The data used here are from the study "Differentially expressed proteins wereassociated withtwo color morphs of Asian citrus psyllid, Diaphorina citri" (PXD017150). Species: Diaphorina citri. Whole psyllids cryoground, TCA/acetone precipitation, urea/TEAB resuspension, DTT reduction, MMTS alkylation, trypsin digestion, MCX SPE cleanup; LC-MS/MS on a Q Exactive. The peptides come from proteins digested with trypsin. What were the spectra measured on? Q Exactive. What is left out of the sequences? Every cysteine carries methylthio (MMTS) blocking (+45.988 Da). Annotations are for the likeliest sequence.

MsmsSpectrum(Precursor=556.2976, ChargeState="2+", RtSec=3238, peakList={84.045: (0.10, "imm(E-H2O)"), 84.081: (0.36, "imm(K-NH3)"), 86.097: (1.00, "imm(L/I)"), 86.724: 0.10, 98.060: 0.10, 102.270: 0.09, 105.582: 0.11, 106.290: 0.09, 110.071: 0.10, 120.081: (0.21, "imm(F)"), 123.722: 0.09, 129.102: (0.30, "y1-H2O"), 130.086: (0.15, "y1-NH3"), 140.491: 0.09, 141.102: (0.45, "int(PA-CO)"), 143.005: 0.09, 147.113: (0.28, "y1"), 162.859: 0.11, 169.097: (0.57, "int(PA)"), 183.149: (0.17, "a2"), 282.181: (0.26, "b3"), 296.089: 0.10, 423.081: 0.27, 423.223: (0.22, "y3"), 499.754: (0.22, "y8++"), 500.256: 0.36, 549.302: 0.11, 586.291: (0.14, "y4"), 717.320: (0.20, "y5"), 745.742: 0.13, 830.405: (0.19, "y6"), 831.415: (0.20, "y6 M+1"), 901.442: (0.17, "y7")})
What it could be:
#1 IPALMYFEK (0.99)
Share of listed intensity explained: 73%; Organism: Diaphorina citri; Measured neutral mass: 1110.581 Da; Residues the ladder does not order: F7-E8